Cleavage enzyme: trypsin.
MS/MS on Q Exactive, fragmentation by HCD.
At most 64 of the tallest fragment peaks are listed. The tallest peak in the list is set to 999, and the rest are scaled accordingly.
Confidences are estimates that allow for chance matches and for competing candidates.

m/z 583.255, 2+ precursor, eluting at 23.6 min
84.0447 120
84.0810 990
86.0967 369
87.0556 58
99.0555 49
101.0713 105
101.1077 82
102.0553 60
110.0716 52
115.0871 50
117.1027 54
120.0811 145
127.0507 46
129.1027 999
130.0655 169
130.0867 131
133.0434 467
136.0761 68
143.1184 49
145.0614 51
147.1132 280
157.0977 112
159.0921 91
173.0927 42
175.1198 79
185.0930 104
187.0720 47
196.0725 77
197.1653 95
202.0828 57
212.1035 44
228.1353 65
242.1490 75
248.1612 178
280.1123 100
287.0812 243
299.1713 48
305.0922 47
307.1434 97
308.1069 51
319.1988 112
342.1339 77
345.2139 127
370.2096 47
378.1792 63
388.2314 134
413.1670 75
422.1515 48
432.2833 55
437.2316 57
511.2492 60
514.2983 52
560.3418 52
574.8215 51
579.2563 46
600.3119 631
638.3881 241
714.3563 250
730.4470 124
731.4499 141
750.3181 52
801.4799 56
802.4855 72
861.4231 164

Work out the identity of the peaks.
175.1198 y(1), 388.2314 y(3), 600.3119 y(5), 714.3563 y(6), 861.4231 y(7), 145.0614 b(2), 305.0922 b(3), 127.0507 b(2)-H2O, 287.0812 b(3)-H2O, 422.1515 internal C[+57.0215]FN, 87.0556 Imm-N, 120.0811 Imm-F, 133.0434 Imm-C(cam)

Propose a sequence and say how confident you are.
GSC[+57.0215]FNPDNVR (confidence 99%)